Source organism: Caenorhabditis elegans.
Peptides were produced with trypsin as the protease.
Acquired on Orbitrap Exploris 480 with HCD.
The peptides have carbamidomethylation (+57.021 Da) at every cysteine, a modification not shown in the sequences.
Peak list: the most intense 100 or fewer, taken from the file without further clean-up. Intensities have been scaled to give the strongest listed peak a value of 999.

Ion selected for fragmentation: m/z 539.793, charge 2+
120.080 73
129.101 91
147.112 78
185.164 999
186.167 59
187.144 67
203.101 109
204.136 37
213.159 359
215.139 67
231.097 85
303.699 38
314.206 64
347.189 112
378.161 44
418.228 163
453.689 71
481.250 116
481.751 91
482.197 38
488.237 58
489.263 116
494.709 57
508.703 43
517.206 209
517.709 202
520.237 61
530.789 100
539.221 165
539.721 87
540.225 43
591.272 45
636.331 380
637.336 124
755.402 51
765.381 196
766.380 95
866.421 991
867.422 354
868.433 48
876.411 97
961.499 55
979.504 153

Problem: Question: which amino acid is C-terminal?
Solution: Lysine (K)

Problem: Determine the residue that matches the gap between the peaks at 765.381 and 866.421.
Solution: A difference of 101.040 is observed; it matches threonine (T), residue mass 101.048.

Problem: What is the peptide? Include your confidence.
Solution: VLTEFAAAEK (confidence 0.99)

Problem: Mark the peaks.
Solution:
120.080  imm(F)
129.101  y1-H2O
147.112  y1
185.164  a2
186.167  a2 isotope
187.144  int. LT-CO
203.101  int. TE-CO
213.159  b2
215.139  int. LT
231.097  int. TE
314.206  b3
347.189  y3
378.161  int. TEF
418.228  y4
481.250  y9-H2O 2+
481.751  y9-H2O 2+ isotope
489.263  y5
530.789  parent-H2O 2+
636.331  y6
637.336  y6 isotope
765.381  y7
766.380  y7 isotope
866.421  y8
867.422  y8 isotope
868.433  y8 2nd isotope
961.499  y9-H2O
979.504  y9

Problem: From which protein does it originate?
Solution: 2-oxoisovalerate dehydrogenase subunit alpha, mitochondrial (bckd-1A, O45924), residues 373 to 382.